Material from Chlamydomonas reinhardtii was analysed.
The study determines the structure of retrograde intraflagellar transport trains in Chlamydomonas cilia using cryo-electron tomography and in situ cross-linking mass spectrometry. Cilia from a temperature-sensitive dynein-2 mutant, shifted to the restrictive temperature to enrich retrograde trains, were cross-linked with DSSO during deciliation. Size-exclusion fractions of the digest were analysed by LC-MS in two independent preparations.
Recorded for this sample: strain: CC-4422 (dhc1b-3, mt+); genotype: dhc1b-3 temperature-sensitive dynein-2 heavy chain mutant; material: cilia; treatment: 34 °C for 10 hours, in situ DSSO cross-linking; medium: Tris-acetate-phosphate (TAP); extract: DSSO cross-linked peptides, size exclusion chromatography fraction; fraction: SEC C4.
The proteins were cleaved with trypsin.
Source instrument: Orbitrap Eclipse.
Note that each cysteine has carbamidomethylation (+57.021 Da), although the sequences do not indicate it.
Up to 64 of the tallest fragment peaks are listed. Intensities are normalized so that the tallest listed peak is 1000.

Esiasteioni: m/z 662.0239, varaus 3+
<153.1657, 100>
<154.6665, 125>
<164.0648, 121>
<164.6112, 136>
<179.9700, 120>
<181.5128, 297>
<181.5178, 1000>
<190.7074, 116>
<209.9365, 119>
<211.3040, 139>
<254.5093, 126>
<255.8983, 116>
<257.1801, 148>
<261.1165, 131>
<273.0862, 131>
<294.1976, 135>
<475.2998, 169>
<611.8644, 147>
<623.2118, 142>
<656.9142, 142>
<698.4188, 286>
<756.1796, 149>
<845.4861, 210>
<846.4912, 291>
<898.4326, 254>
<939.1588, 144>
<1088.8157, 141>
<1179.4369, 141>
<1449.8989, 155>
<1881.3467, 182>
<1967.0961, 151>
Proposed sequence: SRLLIDFLQMDTEKFK
Estimated confidence: 60%
Runners-up: something else (40%)
Measured neutral mass: 1983.050 Da
Ion assignments:
<153.1657, 100> <?>
<154.6665, 125> <?>
<164.0648, 121> <?>
<164.6112, 136> <?>
<179.9700, 120> <?>
<181.5128, 297> <?>
<181.5178, 1000> <?>
<190.7074, 116> <?>
<209.9365, 119> <?>
<211.3040, 139> <?>
<254.5093, 126> <?>
<255.8983, 116> <?>
<257.1801, 148> <?>
<261.1165, 131> <?>
<273.0862, 131> <?>
<294.1976, 135> <?>
<475.2998, 169> <?>
<611.8644, 147> <?>
<623.2118, 142> <?>
<656.9142, 142> <?>
<698.4188, 286> <b6>
<756.1796, 149> <?>
<845.4861, 210> <b7>
<846.4912, 291> <?>
<898.4326, 254> <y7>
<939.1588, 144> <?>
<1088.8157, 141> <?>
<1179.4369, 141> <?>
<1449.8989, 155> <?>
<1881.3467, 182> <?>
<1967.0961, 151> <?>